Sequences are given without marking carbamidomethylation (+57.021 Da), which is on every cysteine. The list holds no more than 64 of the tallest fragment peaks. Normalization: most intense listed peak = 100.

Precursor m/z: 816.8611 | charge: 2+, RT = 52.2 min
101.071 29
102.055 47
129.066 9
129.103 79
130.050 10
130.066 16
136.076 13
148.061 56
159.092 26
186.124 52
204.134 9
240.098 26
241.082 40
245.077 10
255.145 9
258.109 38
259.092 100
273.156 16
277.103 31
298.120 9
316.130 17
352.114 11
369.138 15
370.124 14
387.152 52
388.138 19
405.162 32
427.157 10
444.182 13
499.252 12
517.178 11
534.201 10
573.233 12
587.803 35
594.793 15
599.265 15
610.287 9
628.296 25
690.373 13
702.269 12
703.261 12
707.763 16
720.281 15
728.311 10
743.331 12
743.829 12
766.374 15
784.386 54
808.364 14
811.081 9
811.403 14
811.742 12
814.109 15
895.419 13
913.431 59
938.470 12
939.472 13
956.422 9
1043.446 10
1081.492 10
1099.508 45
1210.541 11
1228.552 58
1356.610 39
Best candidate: GKSPEEGVEWEQEE, 99%
PTMs: none | Monoisotopic mass: 1631.6951 Da | Backbone bonds with an ion: 10 of 13 | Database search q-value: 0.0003
Labelled peaks:
m/z 101.07: immonium Q
m/z 102.06: immonium E
m/z 130.05: y1-H2O
m/z 148.06: y1
m/z 159.09: immonium W
m/z 186.12: b2
m/z 240.10: EQ-H2O internal
m/z 255.15: b3-H2O
m/z 258.11: EQ internal
m/z 259.09: y2-H2O
m/z 273.16: b3
m/z 277.10: y2
m/z 298.12: EW-H2O internal
m/z 316.13: EW internal
m/z 387.15: y3-H2O
m/z 388.14: y3-NH3
m/z 405.16: y3
m/z 499.25: b5
m/z 517.18: y4-NH3
m/z 534.20: y4
m/z 573.23: EWEQ internal
m/z 610.29: b6-H2O
m/z 628.30: b6
m/z 702.27: y5-H2O
m/z 703.26: y5-NH3
m/z 720.28: y5
m/z 743.33: b13(2+)
m/z 743.83: b13(2+) isotope
m/z 766.37: b8-H2O
m/z 784.39: b8
m/z 895.42: b9-H2O
m/z 913.43: b9
m/z 1081.49: b10-H2O
m/z 1099.51: b10
m/z 1210.54: b11-H2O
m/z 1228.55: b11
m/z 1356.61: b12

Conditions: Sample details: material: tempeh; extract: SDS lysate, S-Trap tryptic peptides. The digestion used trypsin. Instrument: Orbitrap Exploris 480; fragmentation: HCD.